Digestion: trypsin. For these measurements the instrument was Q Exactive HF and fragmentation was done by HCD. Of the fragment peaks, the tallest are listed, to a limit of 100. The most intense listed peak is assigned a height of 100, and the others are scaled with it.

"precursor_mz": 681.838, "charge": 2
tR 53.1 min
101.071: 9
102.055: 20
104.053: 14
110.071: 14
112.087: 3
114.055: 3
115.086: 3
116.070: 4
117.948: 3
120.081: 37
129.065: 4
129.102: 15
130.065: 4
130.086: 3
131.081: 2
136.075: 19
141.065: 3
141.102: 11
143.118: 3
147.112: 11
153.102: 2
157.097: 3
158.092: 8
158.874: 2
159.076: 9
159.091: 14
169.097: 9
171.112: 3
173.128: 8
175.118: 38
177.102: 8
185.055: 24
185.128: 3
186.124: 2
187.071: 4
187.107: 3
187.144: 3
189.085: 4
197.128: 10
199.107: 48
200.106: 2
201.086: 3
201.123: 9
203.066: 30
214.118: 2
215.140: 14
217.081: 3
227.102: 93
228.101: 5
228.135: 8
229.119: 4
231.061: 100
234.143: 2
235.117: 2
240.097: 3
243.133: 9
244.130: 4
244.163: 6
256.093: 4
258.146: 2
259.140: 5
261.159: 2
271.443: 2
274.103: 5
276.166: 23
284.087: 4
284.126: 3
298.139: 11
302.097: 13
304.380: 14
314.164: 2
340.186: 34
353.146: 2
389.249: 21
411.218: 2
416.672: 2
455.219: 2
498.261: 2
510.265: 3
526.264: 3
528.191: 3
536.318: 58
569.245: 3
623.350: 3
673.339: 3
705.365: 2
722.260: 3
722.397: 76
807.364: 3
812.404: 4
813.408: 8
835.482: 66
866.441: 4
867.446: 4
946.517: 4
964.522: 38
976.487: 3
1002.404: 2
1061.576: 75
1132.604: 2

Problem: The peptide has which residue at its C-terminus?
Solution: The residue is arginine (R).

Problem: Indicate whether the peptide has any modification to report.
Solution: No, none to report.

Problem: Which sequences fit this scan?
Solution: DDAPELWFLTR
Certainty: confident, 99%

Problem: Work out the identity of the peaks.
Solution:
102.055	imm(E)
112.087	imm(R-NH3)
120.081	imm(F)
141.102	internal AP-CO
158.092	y1-NH3
159.076	internal DA-CO
159.091	imm(W)
169.097	internal AP
175.118	y1
187.071	internal DA
187.144	internal LT-CO
197.128	internal LT-H2O
199.107	internal PE-CO
203.066	a2
215.140	internal LT
227.102	internal PE
231.061	b2
243.133	internal EL
259.140	y2-NH3
261.159	internal FL
274.103	a3
276.166	y2
284.087	b3-H2O
284.126	internal DAP
298.139	internal APE
302.097	b3
340.186	internal PEL
389.249	y3
526.264	internal PELW
528.191	b5
536.318	y4
705.365	y5-NH3
722.397	y5
835.482	y6
946.517	y7-H2O
964.522	y7
1061.576	y8
1132.604	y9

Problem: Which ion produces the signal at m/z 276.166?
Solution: It is y2 at m/z 276.166: the last 2 residues (TR), charge 1+.

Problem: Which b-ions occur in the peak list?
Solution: b2, b3 and b5.

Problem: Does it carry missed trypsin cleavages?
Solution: There are none.